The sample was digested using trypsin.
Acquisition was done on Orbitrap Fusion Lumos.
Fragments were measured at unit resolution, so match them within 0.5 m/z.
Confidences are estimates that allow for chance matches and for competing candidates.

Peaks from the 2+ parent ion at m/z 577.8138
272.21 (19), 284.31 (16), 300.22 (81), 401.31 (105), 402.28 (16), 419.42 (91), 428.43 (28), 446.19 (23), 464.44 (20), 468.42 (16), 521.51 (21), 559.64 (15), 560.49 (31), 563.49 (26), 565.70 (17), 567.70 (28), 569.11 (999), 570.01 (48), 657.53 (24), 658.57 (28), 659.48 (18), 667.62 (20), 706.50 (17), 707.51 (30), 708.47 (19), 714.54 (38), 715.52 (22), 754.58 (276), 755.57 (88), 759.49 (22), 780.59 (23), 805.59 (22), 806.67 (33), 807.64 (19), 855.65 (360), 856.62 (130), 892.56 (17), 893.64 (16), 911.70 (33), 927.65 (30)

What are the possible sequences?
IWTPAQDVPK (99%)

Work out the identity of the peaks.
657.53 -> y(6); 754.58 -> y(7); 855.65 -> y(8); 428.43 -> y(8)++; 521.51 -> y(9)++; 300.22 -> b(2); 401.31 -> b(3); 911.70 -> b(8); 419.42 -> y(8)-H2O++; 569.11 -> p-H2O++; 402.28 -> b(3) iso1; 755.57 -> y(7) iso1; 856.62 -> y(8) iso1

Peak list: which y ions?
y6, y7, y8 and y9.

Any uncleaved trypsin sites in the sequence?
It has none.

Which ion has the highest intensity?
m/z 569.11, ion p-H2O++, the whole peptide after loss of water.